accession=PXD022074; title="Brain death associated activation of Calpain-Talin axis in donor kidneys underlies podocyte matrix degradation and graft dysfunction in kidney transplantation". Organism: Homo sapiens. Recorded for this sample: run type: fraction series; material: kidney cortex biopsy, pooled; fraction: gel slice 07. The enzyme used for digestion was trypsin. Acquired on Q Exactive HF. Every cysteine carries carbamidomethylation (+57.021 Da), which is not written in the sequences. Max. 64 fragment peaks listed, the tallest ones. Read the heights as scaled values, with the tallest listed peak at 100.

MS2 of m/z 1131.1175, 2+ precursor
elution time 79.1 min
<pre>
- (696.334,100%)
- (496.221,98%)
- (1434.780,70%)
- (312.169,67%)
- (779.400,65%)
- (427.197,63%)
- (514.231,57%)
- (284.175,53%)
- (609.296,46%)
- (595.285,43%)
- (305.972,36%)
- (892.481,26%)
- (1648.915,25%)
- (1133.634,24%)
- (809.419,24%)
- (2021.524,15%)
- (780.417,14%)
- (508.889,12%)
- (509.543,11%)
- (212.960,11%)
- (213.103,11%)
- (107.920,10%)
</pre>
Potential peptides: {"[Delta:H(2)C(2)]-VWDSVTLSTLQIIGLGTFER": 0.40, "other": 0.60}
Assignments:
284.175 → a2
312.169 → b2
427.197 → b3
496.221 → b4-H2O
514.231 → b4
595.285 → b5-H2O
609.296 → y5
696.334 → b6-H2O
779.400 → y7
809.419 → b7-H2O
892.481 → y8
1133.634 → y10
1434.780 → y13
1648.915 → y15